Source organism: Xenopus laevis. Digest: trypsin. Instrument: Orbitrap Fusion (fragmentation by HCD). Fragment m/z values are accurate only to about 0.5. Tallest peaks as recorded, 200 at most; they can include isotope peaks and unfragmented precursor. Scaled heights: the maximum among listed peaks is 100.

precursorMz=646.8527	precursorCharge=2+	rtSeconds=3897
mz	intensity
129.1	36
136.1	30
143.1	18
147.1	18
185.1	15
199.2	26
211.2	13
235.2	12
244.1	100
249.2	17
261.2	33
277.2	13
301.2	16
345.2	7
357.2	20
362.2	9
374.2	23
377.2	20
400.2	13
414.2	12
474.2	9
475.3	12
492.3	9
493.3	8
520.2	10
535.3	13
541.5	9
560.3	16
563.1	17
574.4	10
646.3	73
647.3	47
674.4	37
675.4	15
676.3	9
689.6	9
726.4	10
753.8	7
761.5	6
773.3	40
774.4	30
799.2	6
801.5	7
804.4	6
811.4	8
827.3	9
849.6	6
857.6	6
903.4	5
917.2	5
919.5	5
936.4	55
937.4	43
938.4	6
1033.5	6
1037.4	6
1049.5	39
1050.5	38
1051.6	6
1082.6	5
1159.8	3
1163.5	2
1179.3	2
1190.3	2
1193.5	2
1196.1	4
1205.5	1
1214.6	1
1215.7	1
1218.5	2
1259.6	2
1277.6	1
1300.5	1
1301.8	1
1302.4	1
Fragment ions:
- 147.1: y(1)
- 261.2: y(2)
- 374.2: y(3)
- 560.3: y(4)
- 674.4: y(5)
- 773.3: y(6)
- 936.4: y(7)
- 1049.5: y(8)
- 244.1: b(3)
- 357.2: b(4)
- 520.2: b(5)
- 129.1: y(1)-H2O
- 136.1: imm(Y)
- 675.4: y(5) iso1
Rank 1: SGVLYVNWINK, firm, 99%
PTMs: none | Theoretical neutral mass: 1291.6925 Da | Error: -1.3 ppm | Bonds covered: 8 of 10 | Precursor neutral mass: 1291.691 Da